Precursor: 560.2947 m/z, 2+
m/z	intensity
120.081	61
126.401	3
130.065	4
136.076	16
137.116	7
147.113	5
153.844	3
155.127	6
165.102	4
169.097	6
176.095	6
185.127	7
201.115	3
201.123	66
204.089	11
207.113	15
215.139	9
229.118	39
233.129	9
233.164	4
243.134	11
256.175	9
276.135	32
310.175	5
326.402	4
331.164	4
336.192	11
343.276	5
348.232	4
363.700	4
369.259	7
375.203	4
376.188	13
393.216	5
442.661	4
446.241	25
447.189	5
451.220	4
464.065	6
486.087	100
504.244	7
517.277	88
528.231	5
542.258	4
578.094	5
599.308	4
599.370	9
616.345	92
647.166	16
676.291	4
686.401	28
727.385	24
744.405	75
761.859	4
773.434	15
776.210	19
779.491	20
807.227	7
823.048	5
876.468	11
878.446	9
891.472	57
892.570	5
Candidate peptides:
1) DLFQVAFNR[Label:13C(6)15N(4)] (prob. 0.99)
Bonds covered: 6 of 8; Protein match: Cytoplasmic dynein 1 heavy chain 1 (DYNC1H1, Q14204); Location: 3862-3870; Measured neutral mass: 1118.575 Da
Peak annotations:
ion	m/z
y5	616.345
y4	517.277
y6	744.405
a2	201.123
Imm-F	120.081
y7	891.472
b2	229.118
int(FQ)	276.135
y3	446.241
b3	376.188
b4	504.244
y1	185.127
int(FQV)	375.203

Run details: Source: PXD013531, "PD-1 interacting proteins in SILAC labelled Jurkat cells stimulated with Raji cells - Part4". The sample under study is from Homo sapiens. Recorded for this sample: strain: Jurkat T cells with heavy-labelled Raji B cells; material: PD-1-OST affinity-purified complexes from cell lysate; extract: Strep-Tactin affinity purification. Protease for the digest: trypsin. MS used: Orbitrap Fusion Lumos. Charge deconvolution was applied to those fragments whose charge was readable.